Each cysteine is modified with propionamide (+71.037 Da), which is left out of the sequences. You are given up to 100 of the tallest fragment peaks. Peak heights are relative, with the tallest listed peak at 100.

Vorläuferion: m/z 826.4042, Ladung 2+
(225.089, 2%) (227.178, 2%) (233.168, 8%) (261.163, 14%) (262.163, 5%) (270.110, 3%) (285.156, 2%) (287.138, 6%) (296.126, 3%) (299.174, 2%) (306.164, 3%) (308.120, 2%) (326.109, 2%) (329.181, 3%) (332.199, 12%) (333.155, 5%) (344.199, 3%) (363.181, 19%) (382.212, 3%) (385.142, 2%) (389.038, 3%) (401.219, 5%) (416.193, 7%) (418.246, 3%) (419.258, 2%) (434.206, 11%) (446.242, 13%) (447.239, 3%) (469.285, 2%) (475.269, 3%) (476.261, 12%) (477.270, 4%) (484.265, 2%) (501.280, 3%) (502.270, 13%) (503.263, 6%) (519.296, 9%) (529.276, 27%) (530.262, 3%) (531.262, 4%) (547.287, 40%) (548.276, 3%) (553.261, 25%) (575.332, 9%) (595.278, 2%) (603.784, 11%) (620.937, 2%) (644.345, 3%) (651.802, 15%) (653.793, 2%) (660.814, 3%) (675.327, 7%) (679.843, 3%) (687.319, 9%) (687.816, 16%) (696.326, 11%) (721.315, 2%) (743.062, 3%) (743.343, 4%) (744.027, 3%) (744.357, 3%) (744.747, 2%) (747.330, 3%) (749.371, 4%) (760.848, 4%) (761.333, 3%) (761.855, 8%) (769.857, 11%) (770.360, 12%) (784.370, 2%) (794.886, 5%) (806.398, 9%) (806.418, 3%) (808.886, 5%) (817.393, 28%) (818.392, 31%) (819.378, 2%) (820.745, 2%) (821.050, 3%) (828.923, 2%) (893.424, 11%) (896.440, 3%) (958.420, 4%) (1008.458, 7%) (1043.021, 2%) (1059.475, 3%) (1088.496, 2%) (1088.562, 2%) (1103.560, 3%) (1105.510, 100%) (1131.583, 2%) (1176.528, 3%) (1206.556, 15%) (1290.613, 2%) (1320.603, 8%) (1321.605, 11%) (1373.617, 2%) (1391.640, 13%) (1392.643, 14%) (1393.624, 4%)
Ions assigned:
306.164: y2
363.181: y3
476.261: y4
575.332: y5
749.371: y6
806.398: y7
893.424: y8
1008.458: y9
1105.510: y10
553.261: y10^2
1206.556: y11
603.784: y11^2
1320.603: y12
660.814: y12^2
1391.640: y13
696.326: y13^2
769.857: y14^2
261.163: b2
332.199: b3
446.242: b4
547.287: b5
644.345: b6
1176.528: b11
1088.496: y10-NH3
595.278: y11-NH3^2
651.802: y12-H2O^2
1373.617: y13-H2O
687.319: y13-H2O^2
687.816: y13-NH3^2
760.848: y14-H2O^2
761.333: y14-NH3^2
529.276: b5-H2O
530.262: b5-NH3
1059.475: b10-H2O
233.168: a2
418.246: a4
817.393: p-H2O^2
333.155: internal FAN
401.219: internal VLGM
434.206: internal FANT
770.360: y14^2 isotope
1321.605: y12 isotope
1392.643: y13 isotope
Hits:
  IFANTPDSGCVLGMR: firm, 99%
Elemental formula: C70H114N20O22S2; Theoretical neutral mass: 1650.7858 Da; Share of listed intensity explained: 71%; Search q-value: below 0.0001; Protein: ATP-dependent 6-phosphofructokinase, muscle type (PFKM, P08237); Order taken from the database: M14-R15

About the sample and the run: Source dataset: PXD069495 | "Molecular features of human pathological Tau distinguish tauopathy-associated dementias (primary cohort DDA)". The origin of the sample is Homo sapiens. Sample conditions: material: cerebral cortex; clinical group: Alzheimer disease; extract: sarkosyl-insoluble fraction. The peptides come from proteins digested with trypsin. MS used: timsTOF Pro.